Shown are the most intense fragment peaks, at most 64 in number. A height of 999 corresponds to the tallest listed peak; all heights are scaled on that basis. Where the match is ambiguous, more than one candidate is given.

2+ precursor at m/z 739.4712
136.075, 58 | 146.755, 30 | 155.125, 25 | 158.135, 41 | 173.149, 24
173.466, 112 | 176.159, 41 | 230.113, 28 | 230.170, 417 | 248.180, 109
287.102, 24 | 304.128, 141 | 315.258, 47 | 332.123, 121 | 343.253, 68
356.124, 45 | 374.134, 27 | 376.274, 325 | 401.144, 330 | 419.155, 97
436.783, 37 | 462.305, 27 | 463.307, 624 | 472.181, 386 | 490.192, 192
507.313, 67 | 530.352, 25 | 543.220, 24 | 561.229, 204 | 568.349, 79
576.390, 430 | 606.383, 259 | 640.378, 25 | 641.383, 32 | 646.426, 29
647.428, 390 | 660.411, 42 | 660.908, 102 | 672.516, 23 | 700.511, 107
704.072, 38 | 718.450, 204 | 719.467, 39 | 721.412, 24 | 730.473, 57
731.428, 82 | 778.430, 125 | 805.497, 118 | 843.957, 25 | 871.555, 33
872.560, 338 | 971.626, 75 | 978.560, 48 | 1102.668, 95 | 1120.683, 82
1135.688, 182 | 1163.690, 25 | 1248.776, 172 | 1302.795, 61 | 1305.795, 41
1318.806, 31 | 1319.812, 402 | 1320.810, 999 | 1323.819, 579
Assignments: 376.274 [y1 +K(tmt)], 507.313 [y2 +M], 606.383 [y3 +V], 721.412 [y4 +D], 778.430 [y5 +G], 1135.688 [y6 +K(tmt)], 568.349 [y6²⁺], 343.253 [b1 +(tmt)-I], 700.511 [b2 +K(tmt)], 872.560 [b4 +GD], 436.783 [b4²⁺], 971.626 [b5 +V], 1102.668 [b6 +M], 315.258 [a1], 672.516 [a2], 230.170 [cleaved tag]
Possible sequences:
1. (tmt)-IK(tmt)GDVMK(tmt), 99%
Modifications: a TMT 6/10/11-plex tag on the N-terminus, a TMT 6/10/11-plex tag on K2 and a TMT 6/10/11-plex tag on K7
Chemical formula: C58[13C]12H123N12[15N]3O16S
Calculated mass: 1476.9307 Da
Intensity explained: 25%
Cleavages seen: 6 of 6
Protein: Putative lipid transfer protein (CTHT_0052550, G0SDP8)
Location: 103-109
Organism: Chaetomium thermophilum
Measured neutral mass: 1476.928 Da
Residues whose order the peaks leave open: none

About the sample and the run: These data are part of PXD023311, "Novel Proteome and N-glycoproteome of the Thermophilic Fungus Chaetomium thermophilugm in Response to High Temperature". Taxonomy: Thermochaetoides thermophila. Sample conditions: strain: CGMCC 3.17990; material: mycelium; medium: CCM medium; time: 3 days growth; temperature: 30, 50 and 55 °C mixed in one TMT set; fraction: 17. The digest was prepared with trypsin. Tandem mass spectra were obtained on Q Exactive Plus by means of HCD fragmentation.